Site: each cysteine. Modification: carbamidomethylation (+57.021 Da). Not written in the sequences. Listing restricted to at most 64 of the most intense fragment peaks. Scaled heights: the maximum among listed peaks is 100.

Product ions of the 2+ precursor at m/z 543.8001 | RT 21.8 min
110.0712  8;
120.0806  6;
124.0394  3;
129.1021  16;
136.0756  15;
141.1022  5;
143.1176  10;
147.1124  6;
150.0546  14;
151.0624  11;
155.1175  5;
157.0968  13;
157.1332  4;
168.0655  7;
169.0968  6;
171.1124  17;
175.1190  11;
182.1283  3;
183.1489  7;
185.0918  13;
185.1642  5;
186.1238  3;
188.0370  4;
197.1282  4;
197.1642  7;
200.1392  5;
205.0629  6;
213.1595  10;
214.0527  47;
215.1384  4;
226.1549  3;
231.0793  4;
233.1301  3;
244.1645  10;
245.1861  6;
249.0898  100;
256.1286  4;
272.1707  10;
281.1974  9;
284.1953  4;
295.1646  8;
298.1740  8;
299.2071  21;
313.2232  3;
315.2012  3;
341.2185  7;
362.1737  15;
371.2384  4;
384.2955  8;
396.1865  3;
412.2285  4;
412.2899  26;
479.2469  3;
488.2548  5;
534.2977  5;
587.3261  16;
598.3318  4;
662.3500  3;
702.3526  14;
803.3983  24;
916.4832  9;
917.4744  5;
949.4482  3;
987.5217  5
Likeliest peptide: VAITDVQNAR (secure, 99%)
Mods: none; Monoisotopic mass: 1085.5829 Da; Precursor mass error: +2.5 ppm; Bond coverage: 7 of 9; Neutral mass: 1085.586 Da; Stretches of unproven order: Q7-A9
Peaks accounted for: 143.1176 a2 | 171.1124 b2 | 175.1190 y1 | 284.1953 b3 | 488.2548 y4 | 587.3261 y5 | 702.3526 y6 | 803.3983 y7 | 916.4832 y8 | 987.5217 y9

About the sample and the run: Digestion of the proteins employed trypsin. Instrument = Q Exactive; fragmentation = HCD.